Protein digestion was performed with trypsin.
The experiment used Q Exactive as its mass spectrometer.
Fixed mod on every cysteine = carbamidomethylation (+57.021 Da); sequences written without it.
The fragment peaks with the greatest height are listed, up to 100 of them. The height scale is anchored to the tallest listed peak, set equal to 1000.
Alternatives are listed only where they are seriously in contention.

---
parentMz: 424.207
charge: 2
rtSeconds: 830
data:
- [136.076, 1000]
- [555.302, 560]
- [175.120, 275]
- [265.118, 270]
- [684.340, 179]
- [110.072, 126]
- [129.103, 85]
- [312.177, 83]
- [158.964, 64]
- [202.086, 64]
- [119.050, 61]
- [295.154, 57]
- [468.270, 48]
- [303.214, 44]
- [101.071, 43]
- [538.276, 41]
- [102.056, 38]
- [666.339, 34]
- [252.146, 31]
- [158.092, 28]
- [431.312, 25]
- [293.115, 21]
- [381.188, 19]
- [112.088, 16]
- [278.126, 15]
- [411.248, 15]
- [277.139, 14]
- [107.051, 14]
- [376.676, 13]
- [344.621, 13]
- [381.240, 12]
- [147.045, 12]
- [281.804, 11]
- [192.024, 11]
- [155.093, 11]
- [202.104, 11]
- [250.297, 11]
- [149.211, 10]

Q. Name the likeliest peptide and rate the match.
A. YESGVHR - 0.99

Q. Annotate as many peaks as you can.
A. Imm-E (102.056); Imm-H (110.072); Imm-R-NH3 (112.088); Imm-Y (136.076); y1-NH3 (158.092); y1 (175.120); a2 (265.118); b2 (293.115); y2-NH3 (295.154); y2 (312.177); int SGVH (381.188); y3 (411.248); y4 (468.270); y5-NH3 (538.276); y5 (555.302); y6-H2O (666.339); y6 (684.340)

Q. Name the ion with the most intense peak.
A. Assignment for m/z 136.076: Imm-Y, i.e. the immonium ion of tyrosine.

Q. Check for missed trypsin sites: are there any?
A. Missed sites: 0.

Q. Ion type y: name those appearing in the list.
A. y1, y2, y3, y4, y5 and y6.

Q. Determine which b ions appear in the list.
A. b2.